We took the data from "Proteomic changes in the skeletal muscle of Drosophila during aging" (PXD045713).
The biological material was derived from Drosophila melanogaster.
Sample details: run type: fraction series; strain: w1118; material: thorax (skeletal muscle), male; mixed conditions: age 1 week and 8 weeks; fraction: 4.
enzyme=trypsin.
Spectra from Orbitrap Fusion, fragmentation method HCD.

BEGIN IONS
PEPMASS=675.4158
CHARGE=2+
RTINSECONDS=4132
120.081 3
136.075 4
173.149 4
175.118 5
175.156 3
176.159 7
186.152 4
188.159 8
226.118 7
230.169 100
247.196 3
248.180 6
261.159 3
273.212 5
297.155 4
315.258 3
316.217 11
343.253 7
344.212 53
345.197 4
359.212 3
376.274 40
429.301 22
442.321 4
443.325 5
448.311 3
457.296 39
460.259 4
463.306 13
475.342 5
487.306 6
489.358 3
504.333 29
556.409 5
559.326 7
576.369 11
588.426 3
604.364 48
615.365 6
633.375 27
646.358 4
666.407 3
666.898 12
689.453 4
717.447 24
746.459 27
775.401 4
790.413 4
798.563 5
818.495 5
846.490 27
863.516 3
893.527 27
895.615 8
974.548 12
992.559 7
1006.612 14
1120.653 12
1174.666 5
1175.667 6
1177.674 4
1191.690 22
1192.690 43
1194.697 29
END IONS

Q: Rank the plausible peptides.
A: [TMT6plex]-NLFLEQK[TMT6plex]
Conf.: 0.90

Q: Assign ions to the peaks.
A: tag ion (230.169); b1 (344.212); b3 (604.364); y1 (376.274); b2 (457.296); y2 (504.333); y5 (893.527); b5 (846.490); y3 (633.375); y4 (746.459); b4 (717.447); a2 (429.301); y6 (1006.612); parent-NH3^2 (666.898); b6 (974.548); a3 (576.369); a1 (316.217); y2-NH3 (487.306); y3-H2O (615.365); a5 (818.495); a4 (689.453); Imm-F (120.081); parent-H2O^2 (666.407); int. LF (261.159)

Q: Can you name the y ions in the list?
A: y1, y2, y3, y4, y5 and y6.

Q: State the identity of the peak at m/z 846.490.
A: m/z 846.490 represents b5, namely the first 5 residues (NLFLE), charge 1+.

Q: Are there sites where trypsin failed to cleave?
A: Missed sites: 0.